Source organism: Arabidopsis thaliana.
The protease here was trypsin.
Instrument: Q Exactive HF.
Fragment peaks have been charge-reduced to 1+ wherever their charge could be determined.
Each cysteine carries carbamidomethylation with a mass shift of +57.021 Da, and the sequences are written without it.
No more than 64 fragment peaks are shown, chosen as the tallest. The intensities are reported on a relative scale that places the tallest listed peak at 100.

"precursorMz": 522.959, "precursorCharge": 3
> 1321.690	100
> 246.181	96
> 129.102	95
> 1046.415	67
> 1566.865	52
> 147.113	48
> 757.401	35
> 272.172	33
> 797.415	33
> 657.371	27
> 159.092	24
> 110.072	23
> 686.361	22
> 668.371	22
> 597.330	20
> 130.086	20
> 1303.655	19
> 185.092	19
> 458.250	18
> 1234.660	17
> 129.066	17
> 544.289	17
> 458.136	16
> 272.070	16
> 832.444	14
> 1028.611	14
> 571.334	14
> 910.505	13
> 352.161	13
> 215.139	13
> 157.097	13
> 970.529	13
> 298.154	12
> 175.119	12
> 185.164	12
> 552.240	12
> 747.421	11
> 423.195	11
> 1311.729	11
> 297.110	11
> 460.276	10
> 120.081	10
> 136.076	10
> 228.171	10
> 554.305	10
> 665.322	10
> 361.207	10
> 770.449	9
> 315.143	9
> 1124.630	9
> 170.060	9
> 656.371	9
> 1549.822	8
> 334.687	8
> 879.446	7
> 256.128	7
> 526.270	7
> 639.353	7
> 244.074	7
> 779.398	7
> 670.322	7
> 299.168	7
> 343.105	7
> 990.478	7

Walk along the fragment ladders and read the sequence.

The neutral mass calculated from the precursor m/z 522.959 and charge 3+ is 1565.855 Da.

y ladder (C-terminus first), start = water + proton (19.018):
y1 147.113: +128.095 = K
y2 246.181: +99.068 = V
y3 361.207: +115.026 = D
y4 460.276: +99.069 = V
y5 597.330: +137.054 = H
y6 668.371: +71.041 = A
y7 797.415: +129.044 = E
y8 910.505: +113.090 = L/I
y10 1124.630: +214.125 = a gap that could be L/I + T
Spacing between the final y ion and MH+: 442.23 = an unassigned stretch

Starting from a proton (1.007), the b series reads from the N-terminus:
b(n) 544.289: +543.282 = an unassigned stretch
b(n) 657.371: +113.082 = L/I
b(n) 770.449: +113.078 = L/I
b(n) 970.529: +200.080 = a gap that could be A + E
b(n) 1321.690: +351.161 = an unassigned stretch
From the last b ion to the whole peptide (MH+, less water): 227.16 = a gap that could be K + V

Given the precursor mass, the b ion at 544.289 and the y ion at 1124.630 break bonds that are 101.05 apart: T

Result: <gap 442.23>TLLEAHVDVK, incomplete where a mass is shown. L = Leu or Ile.

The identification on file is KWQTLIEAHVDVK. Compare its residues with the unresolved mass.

442.23 Da is KWQ, whose residues add up to 442.233.
Its calculated mass is 1565.857 Da, and the precursor gives 1565.855.

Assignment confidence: 99%
Labelled peaks: 110.07 (H immonium) | 129.10 (y1-18) | 130.09 (y1-17) | 147.11 (y1) | 159.09 (W immonium) | 215.14 (internal TL) | 228.17 (y2-18) | 246.18 (y2) | 298.15 (b2-17) | 299.17 (y5^2+) | 315.14 (internal WQ) | 334.69 (y6^2+) | 352.16 (internal HVD) | 361.21 (y3) | 423.20 (internal AHVD) | 460.28 (y4) | 526.27 (b4-18) | 544.29 (b4) | 554.31 (b9^2+) | 597.33 (y5) | 639.35 (b5-18) | 657.37 (b5) | 668.37 (y6) | 770.45 (b6) | 779.40 (y7-18) | 797.42 (y7) | 910.51 (y8) | 970.53 (b8) | 1124.63 (y10) | 1321.69 (b11) | 1566.87 (parent)